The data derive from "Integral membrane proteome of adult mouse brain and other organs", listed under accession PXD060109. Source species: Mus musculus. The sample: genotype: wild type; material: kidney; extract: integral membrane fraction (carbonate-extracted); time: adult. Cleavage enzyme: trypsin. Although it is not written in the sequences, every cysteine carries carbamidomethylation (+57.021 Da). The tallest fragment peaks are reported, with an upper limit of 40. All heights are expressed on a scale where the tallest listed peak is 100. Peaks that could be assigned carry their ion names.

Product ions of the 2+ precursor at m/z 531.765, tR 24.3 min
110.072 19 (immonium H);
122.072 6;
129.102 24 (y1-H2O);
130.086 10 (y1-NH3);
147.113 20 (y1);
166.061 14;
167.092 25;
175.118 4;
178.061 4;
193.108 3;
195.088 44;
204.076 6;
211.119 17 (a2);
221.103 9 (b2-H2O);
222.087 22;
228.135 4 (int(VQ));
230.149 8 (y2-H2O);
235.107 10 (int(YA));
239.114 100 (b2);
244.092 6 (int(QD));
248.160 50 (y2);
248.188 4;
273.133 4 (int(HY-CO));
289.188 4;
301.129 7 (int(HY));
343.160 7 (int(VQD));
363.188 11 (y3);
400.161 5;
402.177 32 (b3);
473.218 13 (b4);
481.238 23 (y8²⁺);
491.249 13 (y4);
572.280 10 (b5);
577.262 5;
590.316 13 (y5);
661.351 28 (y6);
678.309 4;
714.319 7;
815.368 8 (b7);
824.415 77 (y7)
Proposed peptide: THYAVQDTK (0.99)
Mods: none | Calculated mass: 1061.5142 Da | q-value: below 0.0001 | Neutral mass: 1061.515 Da | Residues the ladder does not order: none